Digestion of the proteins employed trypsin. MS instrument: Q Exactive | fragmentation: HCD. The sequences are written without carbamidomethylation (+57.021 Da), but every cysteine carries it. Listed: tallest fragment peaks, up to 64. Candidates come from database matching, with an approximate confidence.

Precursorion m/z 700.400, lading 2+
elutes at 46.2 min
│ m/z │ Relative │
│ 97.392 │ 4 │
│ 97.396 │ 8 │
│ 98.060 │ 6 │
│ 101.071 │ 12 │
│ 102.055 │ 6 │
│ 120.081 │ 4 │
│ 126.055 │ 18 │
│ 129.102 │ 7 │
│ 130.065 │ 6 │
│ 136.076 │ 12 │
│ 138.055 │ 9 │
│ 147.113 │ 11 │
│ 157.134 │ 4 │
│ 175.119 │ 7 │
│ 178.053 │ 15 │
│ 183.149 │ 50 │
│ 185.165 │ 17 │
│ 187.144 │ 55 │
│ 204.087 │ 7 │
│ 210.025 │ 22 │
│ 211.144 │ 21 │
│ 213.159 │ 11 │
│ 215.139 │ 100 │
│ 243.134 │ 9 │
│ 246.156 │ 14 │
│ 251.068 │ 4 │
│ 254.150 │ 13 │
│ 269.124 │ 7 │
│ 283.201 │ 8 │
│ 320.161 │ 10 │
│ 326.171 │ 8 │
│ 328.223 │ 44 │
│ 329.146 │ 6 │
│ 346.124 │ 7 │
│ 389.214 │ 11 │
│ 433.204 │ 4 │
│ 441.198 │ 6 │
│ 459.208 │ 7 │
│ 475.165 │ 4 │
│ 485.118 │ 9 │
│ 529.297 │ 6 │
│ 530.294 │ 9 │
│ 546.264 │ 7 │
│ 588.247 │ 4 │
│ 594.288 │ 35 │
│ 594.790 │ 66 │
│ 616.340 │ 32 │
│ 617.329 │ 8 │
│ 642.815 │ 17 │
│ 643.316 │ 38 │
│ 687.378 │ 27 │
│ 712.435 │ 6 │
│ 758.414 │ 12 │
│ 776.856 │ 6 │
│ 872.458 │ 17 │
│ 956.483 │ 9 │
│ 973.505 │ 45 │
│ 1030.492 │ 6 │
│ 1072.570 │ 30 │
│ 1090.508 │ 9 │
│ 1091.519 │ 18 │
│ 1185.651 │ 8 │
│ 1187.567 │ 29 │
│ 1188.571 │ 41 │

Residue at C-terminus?
K, that is, lysine.

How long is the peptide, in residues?
14 amino acid residues.

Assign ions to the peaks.
147.113 y1 +K | 389.214 y3 +NQ | 616.340 y6 +GGL | 687.378 y7 +A | 758.414 y8 +A | 872.458 y9 +N | 973.505 y10 +T | 1072.570 y11 +V | 1185.651 y12 +I | 215.139 b2 +TL | 328.223 b3 +I | 129.102 y1-H2O | 956.483 y10-NH3 | 187.144 a2 | 101.071 immonium Q

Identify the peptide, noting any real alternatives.
TLIVTNAAGGLNQK - almost certain

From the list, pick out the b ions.
b2 and b3.

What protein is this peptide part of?
Purine nucleoside phosphorylase (PLOB_00008232, A0ABN8NAB8), residues 118 to 131.

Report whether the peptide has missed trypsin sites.
No.